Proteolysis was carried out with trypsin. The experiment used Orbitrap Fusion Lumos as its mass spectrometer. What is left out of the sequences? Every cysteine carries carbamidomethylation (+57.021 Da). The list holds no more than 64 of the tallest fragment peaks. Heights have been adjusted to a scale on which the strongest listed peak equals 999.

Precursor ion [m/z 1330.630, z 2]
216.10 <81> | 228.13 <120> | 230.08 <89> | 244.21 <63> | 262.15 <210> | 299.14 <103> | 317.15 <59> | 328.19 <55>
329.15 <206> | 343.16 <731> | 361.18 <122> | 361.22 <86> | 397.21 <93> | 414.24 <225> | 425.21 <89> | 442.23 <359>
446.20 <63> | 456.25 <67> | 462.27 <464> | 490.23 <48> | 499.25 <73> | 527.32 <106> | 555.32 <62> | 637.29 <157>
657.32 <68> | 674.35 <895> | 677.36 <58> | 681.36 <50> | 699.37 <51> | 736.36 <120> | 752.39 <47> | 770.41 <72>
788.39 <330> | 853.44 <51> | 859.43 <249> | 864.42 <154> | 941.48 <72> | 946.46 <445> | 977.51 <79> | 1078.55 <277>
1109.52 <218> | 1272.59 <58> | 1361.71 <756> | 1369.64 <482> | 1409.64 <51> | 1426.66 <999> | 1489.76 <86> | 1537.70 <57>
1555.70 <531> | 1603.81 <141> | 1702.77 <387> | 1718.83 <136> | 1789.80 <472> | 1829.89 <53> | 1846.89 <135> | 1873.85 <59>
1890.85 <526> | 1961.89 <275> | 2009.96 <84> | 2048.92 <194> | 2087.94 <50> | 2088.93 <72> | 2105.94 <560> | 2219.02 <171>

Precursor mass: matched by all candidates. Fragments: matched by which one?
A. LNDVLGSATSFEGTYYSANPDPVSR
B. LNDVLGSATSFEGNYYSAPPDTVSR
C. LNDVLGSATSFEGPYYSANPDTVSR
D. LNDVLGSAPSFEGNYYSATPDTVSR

(C)
Tally of matched b and y ions: 19 for A, 20 for B, 25 for C and 15 for D.

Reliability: very strong, 99%
Assignments:
ion	m/z
int(GSA)	216.10
b2	228.13
int(ND)	230.08
y2	262.15
int(GSAT)	317.15
int(DVL)	328.19
int(NDV)	329.15
b3	343.16
y3	361.22
a4	414.24
b4-NH3	425.21
b4	442.23
y4	462.27
a5	527.32
b5	555.32
y6-NH3	657.32
y6	674.35
b7-H2O	681.36
b7	699.37
b8-H2O	752.39
b8	770.41
y7	788.39
b9-H2O	853.44
y8	859.43
y9	946.46
y10	1109.52
y11	1272.59
y12	1369.64
y13-NH3	1409.64
y13	1426.66
y14-H2O	1537.70
y14	1555.70
y15	1702.77
y16	1789.80
y17	1890.85
y18	1961.89
y19	2048.92
y20-H2O	2087.94
y20-NH3	2088.93
y20	2105.94
y21	2219.02